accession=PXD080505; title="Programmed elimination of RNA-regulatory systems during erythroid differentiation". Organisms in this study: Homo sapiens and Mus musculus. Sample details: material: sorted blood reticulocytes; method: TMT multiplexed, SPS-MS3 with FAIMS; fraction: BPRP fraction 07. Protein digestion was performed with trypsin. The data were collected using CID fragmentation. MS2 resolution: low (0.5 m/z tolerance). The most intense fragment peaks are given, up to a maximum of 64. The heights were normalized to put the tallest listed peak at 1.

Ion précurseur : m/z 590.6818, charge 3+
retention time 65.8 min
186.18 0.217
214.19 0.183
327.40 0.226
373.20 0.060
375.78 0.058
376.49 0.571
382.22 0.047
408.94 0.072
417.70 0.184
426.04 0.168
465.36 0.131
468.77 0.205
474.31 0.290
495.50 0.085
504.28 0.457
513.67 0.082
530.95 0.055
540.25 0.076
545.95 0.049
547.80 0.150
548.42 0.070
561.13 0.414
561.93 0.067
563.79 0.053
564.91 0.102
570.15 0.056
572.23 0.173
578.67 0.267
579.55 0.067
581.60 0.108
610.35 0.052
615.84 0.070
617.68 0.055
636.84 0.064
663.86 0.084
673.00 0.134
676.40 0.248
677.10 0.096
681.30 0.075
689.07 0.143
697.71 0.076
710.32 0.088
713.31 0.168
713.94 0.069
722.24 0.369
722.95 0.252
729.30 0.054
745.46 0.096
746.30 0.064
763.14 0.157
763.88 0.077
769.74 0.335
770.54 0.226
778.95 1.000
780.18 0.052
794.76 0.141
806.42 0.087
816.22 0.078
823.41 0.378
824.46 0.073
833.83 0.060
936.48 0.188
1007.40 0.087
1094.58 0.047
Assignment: NVIVNGLILASDGQK(+229.16)
Estimated probability: 99%
Other possibilities: none in contention
Mods: a TMT 6/10/11-plex tag on K15
Molecular formula: C75[13C]4H137N20[15N]O24
Monoisotopic mass: 1769.0250 Da
Mass error: -0.8 ppm
Bond coverage: 12 of 14
Protein match: Isoleucine--tRNA ligase, cytoplasmic (Iars1, Q8BU30)
Fragment assignments: 186.18 a2+, 214.19 b2+, 376.49 y1+, 382.22 y5++, 417.70 y6++, 426.04 b4+, 465.36 y7-H2O++, 468.77 b9++, 474.31 y7++, 495.50 b10-H2O++, 504.28 y2+, 530.95 y8++, 540.25 b5+, 547.80 b11++, 561.13 y3+, 615.84 y10++, 663.86 y11-H2O++, 673.00 y11++, 676.40 y4+, 689.07 b14-H2O++, 710.32 b7+, 713.31 y12-H2O++, 722.24 y12++, 763.14 y5+, 778.95 y13++, 823.41 b8+, 824.46 b8+ isotope, 936.48 b9+, 1007.40 b10+, 1094.58 b11+